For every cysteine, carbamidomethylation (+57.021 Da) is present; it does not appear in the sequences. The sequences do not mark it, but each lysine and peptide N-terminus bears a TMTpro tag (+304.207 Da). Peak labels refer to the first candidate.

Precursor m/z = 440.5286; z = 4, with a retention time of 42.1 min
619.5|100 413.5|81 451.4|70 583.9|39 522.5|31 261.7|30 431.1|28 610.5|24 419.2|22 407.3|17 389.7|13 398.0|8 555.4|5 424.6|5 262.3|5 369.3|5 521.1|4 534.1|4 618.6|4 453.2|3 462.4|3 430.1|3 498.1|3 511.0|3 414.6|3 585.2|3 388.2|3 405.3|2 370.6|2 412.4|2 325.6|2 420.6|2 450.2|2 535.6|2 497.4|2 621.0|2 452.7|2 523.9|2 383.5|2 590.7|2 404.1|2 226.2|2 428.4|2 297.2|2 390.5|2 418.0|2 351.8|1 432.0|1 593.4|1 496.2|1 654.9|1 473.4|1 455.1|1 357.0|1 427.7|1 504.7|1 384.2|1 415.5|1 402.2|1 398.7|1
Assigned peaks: 451.4 = y1 +K, 522.5 = y2 +A, 261.7 = y2^2+, 555.4 = b5^2+, 583.9 = b6^2+ +G, 619.5 = b7^2+ +A, 610.5 = b7-18^2+, 419.2 = y6^2+ or b2^2+
Candidate: KVSADGAAK [very high]
Precursor error: +1.8 ppm | Source protein: Non-histone chromosomal protein HMG-14 (Hmgn1, P18608) | Precursor neutral mass: 1758.085 Da | Order not fixed by the main ion series: K1-D5

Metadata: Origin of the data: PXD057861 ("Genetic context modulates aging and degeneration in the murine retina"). This sample is of Mus musculus origin. The sample: material: retina; mixed conditions: nine mouse strains at 4, 12 and 18 months, both sexes, plus pooled carrier channel. Digestion: trypsin. Instrument: Orbitrap Eclipse, CID. Low-resolution MS/MS; allow 0.5 m/z on fragment masses.